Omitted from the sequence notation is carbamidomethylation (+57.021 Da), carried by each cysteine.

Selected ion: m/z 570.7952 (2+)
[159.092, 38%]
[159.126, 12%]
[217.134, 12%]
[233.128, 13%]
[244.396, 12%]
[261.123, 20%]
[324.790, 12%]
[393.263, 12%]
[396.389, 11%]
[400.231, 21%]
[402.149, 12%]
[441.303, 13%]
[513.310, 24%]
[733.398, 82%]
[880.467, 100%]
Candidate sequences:
- YPFGYIGPAR - good
Mods: none; Theoretical neutral mass: 1139.5764 Da; Bond coverage: 4 of 9; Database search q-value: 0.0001; From protein: Ribonucleases P/MRP protein subunit popl-1 (popl-1, Q11188); Protein positions: 198-207; Taxon: Caenorhabditis elegans; Order taken from the database: Y1-P2, G4-Y5, G7-R10
Peaks accounted for:
400.231 → y4
513.310 → y5
733.398 → y7
880.467 → y8
261.123 → b2
233.128 → a2

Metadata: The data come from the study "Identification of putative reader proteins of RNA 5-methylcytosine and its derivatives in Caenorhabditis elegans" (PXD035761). Taxon: Caenorhabditis elegans. Conditions of this sample: material: whole worm lysate, RNA bait pulldown; time: gravid adult; medium: NGM plates with E. coli HB101. The protein sample was treated with trypsin for digestion. For these measurements the instrument was Q Exactive. Fragment peaks have been charge-reduced to 1+ wherever their charge could be determined.